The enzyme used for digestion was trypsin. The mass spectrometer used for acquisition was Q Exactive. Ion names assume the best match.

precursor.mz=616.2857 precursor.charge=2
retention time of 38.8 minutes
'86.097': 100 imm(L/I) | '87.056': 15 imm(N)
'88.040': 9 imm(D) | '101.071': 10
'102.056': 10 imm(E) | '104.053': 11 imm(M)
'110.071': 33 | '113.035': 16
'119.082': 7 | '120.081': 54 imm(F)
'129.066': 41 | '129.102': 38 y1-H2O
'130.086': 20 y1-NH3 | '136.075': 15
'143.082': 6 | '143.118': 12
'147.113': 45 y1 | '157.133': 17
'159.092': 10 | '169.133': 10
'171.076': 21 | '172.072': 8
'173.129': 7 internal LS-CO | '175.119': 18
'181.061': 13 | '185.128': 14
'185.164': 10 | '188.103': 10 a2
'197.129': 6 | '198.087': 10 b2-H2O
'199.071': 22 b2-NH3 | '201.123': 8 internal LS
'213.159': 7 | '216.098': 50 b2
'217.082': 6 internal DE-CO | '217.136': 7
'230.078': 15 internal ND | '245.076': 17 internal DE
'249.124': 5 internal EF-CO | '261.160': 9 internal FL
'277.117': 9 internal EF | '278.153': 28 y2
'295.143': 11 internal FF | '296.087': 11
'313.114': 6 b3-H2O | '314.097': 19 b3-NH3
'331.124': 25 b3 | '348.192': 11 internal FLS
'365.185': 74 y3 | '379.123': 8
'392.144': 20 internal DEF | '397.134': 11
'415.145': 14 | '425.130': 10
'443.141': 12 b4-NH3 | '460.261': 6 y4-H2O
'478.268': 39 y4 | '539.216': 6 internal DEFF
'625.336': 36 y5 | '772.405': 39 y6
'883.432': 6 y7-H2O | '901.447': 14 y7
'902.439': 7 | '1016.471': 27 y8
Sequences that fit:
#1 TNDEFFLSMK | very strong, 99%
Chemical formula: C55H82N12O18S
Theoretical neutral mass: 1230.5591 Da
Precursor mass error: -1.8 ppm
Explained intensity: 71%
Backbone bonds with an ion: 8 of 9